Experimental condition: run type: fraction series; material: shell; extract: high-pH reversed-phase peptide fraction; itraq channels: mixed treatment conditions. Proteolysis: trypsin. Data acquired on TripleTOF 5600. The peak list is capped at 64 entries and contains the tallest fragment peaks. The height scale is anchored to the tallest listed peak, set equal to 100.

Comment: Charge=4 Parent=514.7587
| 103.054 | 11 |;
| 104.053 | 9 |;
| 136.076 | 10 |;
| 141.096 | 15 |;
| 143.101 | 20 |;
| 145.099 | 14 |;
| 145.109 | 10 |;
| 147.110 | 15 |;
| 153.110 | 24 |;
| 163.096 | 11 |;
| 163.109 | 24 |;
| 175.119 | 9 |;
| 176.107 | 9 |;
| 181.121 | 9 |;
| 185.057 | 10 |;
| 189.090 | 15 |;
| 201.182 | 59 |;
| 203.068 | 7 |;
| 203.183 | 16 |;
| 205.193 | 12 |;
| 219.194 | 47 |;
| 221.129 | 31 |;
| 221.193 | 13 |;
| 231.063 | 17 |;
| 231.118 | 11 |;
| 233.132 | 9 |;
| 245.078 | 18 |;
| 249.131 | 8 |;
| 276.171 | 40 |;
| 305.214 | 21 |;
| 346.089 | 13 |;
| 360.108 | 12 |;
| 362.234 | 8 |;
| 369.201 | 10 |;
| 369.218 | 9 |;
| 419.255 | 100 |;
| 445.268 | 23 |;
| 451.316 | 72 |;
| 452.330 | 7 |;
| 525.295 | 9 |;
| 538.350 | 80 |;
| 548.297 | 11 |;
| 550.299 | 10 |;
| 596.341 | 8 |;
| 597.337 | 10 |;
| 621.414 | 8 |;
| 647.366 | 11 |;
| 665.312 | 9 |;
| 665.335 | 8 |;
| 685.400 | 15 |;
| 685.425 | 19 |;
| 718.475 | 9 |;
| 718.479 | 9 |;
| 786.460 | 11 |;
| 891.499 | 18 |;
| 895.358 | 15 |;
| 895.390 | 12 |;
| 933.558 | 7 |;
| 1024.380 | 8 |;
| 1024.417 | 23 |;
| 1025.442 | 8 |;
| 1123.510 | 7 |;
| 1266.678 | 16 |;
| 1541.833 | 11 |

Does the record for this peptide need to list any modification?
Yes, it carries an iTRAQ 8-plex tag on the N-terminus and an iTRAQ 8-plex tag on K12.

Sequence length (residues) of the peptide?
Residues: 12.

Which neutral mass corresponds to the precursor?
With 1.00728 as the proton mass, (m/z − 1.00728) × 4 = 2055.006 Da.

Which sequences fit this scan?
(+304.21)-NMDDDEVFTFSK(+304.21), probability 99%

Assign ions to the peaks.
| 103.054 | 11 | [none];
| 104.053 | 9 | [immonium M];
| 136.076 | 10 | [none];
| 141.096 | 15 | [none];
| 143.101 | 20 | [none];
| 145.099 | 14 | [none];
| 145.109 | 10 | [none];
| 147.110 | 15 | [none];
| 153.110 | 24 | [none];
| 163.096 | 11 | [none];
| 163.109 | 24 | [none];
| 175.119 | 9 | [none];
| 176.107 | 9 | [none];
| 181.121 | 9 | [none];
| 185.057 | 10 | [none];
| 189.090 | 15 | [none];
| 201.182 | 59 | [none];
| 203.068 | 7 | [none];
| 203.183 | 16 | [none];
| 205.193 | 12 | [none];
| 219.194 | 47 | [none];
| 221.129 | 31 | [none];
| 221.193 | 13 | [none];
| 231.063 | 17 | [none];
| 231.118 | 11 | [none];
| 233.132 | 9 | [none];
| 245.078 | 18 | [none];
| 249.131 | 8 | [none];
| 276.171 | 40 | [none];
| 305.214 | 21 | [whole tag];
| 346.089 | 13 | [internal DDD];
| 360.108 | 12 | [none];
| 362.234 | 8 | [none];
| 369.201 | 10 | [none];
| 369.218 | 9 | [none];
| 419.255 | 100 | [b1];
| 445.268 | 23 | [none];
| 451.316 | 72 | [y1];
| 452.330 | 7 | [none];
| 525.295 | 9 | [none];
| 538.350 | 80 | [y2];
| 548.297 | 11 | [none];
| 550.299 | 10 | [b2];
| 596.341 | 8 | [none];
| 597.337 | 10 | [none];
| 621.414 | 8 | [none];
| 647.366 | 11 | [none];
| 665.312 | 9 | [b3];
| 665.335 | 8 | [none];
| 685.400 | 15 | [none];
| 685.425 | 19 | [y3];
| 718.475 | 9 | [none];
| 718.479 | 9 | [none];
| 786.460 | 11 | [y4];
| 891.499 | 18 | [none];
| 895.358 | 15 | [none];
| 895.390 | 12 | [b5];
| 933.558 | 7 | [none];
| 1024.380 | 8 | [none];
| 1024.417 | 23 | [b6];
| 1025.442 | 8 | [none];
| 1123.510 | 7 | [none];
| 1266.678 | 16 | [none];
| 1541.833 | 11 | [none]

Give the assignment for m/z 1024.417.
m/z 1024.417, ion b6, the first 6 residues (NMDDDE), charge 1+.

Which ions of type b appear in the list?
b1, b2, b3, b5 and b6.

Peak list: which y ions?
y1, y2, y3 and y4.